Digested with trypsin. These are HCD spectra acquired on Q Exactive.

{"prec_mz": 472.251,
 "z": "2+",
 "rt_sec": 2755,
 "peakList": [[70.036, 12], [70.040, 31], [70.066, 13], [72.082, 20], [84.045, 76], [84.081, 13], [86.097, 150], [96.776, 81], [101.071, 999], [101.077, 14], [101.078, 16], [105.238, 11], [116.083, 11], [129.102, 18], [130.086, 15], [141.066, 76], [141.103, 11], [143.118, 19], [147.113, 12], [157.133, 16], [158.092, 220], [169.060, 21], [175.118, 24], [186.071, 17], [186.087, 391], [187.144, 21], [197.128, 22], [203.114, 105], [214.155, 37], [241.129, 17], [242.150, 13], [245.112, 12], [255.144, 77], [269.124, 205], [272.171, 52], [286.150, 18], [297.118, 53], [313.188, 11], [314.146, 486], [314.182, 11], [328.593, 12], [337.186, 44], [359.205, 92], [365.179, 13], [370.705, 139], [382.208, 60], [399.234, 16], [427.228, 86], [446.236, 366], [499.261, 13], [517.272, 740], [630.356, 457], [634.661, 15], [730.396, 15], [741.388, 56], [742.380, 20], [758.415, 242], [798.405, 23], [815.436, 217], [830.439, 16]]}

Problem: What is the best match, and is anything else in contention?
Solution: (+57.02)-AGQIASSPR (fairly high, 85%)

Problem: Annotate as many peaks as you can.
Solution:
175.118,y1
272.171,y2
359.205,y3
446.236,y4
517.272,y5
630.356,y6
758.415,y7
815.436,y8
186.087,b2
314.146,b3
427.228,b4
255.144,y2-NH3
499.261,y5-H2O
741.388,y7-NH3
370.705,y7-H2O(2+)
798.405,y8-NH3
297.118,b3-NH3
101.071,a1
158.092,a2
286.150,a3
399.234,a4
214.155,int. QI-CO
242.150,int. QI
313.188,int. QIA
70.066,imm(P)
84.045,imm(Q-NH3)
86.097,imm(L/I)

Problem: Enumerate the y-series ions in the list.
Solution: y1, y2, y3, y4, y5, y6, y7 and y8.

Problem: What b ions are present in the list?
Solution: b2, b3 and b4.